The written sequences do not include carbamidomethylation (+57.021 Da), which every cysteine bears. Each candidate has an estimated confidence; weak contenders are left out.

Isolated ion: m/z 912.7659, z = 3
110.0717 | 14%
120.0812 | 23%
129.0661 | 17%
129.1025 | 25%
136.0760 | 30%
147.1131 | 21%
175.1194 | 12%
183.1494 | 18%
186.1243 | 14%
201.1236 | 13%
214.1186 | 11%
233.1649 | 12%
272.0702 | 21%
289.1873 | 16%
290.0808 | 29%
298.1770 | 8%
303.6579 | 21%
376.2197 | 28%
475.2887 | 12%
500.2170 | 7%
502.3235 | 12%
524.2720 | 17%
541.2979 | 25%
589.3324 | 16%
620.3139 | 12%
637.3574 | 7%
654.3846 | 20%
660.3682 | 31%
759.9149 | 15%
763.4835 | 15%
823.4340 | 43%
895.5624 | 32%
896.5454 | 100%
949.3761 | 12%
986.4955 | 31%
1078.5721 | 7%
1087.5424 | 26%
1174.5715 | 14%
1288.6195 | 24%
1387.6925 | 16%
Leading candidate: ECPLSQSM(ox)ISSIVNSTYYANVSAAK
Certainty: firm
Also possible: n/a
Mods: oxidation on M8 | Calculated monoisotopic mass: 2735.2782 Da | Precursor error: -0.9 ppm | Intensity explained: 54% | Bonds covered: 15 of 24 | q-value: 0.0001
Assignments:
129.10,y1-H2O
136.08,immonium Y
147.11,y1
186.12,int VN-CO
201.12,y2-NH3
214.12,int VN
272.07,b2-H2O
289.19,y3
290.08,b2
298.18,int PLS
376.22,y4
475.29,y5
500.22,b4
589.33,y6
660.37,y7
823.43,y8
949.38,b8
986.50,y9
1087.54,y10
1174.57,y11
1288.62,y12
1387.69,y13

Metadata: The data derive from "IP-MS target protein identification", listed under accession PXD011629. Sample conditions: material: SDS-PAGE gel band of immunoprecipitate; treatment: immunoprecipitation with monoclonal antibody; extract: antibody pull-down, in-gel digest. Digestion was done with trypsin. The data were collected using HCD fragmentation.